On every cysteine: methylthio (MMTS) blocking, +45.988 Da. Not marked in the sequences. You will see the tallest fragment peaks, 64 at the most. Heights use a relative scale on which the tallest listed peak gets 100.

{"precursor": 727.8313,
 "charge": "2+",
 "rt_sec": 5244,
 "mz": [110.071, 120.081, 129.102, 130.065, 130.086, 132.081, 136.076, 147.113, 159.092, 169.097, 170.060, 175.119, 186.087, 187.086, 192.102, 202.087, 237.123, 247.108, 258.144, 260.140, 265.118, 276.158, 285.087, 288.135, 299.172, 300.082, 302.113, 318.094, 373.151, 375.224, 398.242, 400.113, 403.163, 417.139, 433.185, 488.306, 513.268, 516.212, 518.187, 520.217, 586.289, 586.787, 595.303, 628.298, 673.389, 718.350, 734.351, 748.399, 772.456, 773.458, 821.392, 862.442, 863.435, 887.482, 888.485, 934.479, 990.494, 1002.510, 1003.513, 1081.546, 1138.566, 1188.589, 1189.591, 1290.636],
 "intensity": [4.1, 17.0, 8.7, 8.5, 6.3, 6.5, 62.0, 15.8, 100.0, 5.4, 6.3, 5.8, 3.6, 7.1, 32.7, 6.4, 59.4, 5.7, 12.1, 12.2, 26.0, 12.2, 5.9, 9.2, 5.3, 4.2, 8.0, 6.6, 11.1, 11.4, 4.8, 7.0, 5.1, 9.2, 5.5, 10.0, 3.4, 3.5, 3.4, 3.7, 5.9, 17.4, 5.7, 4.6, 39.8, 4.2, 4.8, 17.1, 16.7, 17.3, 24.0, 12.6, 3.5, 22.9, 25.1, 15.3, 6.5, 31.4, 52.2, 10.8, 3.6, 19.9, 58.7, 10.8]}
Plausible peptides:
  DSDFQNPFTIDR (0.90)
Mass error: +0.5 ppm
Matched intensity: 7%
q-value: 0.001
Organism: Rattus norvegicus
Measured neutral mass: 1453.648 Da
Residues the ladder does not order: D1-D3, P7-D11
Assignments: 175.119 y1; 748.399 y6; 862.442 y7; 990.494 y8; 318.094 b3; 300.082 b3-H2O; 120.081 imm F
Probable second peptide in the scan: YTWDDVGQLVEK (2+, m/z 726.85): 147.113 y1; 265.118 b2; 276.158 y2; 375.224 y3; 488.306 y4; 673.389 y6; 772.456 y7; 887.482 y8; 1002.510 y9; 1188.589 y10

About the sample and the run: Species sampled: Rattus norvegicus. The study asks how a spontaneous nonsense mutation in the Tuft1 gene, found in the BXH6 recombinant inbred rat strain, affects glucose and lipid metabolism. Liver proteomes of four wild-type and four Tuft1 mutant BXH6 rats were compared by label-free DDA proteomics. Experimental condition: strain: BXH6 recombinant inbred; material: liver; genotype: wild type. Enzymatic digestion was performed using trypsin. Precursors were fragmented using HCD; instrument: Orbitrap Exploris 480.